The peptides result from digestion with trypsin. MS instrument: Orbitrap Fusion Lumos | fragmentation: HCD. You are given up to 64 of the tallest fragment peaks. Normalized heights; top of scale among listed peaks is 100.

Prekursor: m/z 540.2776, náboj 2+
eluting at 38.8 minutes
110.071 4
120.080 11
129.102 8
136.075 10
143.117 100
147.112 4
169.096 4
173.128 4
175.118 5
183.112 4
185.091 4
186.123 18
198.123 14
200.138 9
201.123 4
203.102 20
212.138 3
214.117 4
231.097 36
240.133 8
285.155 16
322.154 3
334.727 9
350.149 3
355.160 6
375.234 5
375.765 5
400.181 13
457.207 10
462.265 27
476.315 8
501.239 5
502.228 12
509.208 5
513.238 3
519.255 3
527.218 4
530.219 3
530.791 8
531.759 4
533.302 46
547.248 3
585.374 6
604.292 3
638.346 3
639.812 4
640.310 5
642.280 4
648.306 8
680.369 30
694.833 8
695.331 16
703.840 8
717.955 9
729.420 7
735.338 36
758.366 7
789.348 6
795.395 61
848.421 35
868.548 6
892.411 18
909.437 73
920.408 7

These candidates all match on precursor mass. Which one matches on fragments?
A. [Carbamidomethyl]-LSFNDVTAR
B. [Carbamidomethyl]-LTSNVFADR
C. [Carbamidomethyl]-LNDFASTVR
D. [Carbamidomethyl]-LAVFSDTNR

Answer: C ([Carbamidomethyl]-LNDFASTVR).

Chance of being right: 85%
Fragment assignments: 143.117 a1 | 909.437 y8 | 795.395 y7 | 533.302 y5 | 680.369 y6 | 462.265 y4 | 892.411 y8-NH3 | 285.155 b2 | 400.181 b3 | 120.080 immonium F | 175.118 y1 | 375.234 y3 | 183.112 internal TV-H2O | 201.123 internal TV | 531.759 prec-NH3^2+ | 173.128 internal TV-CO | 547.248 b4 | 519.255 a4 | 530.219 b4-NH3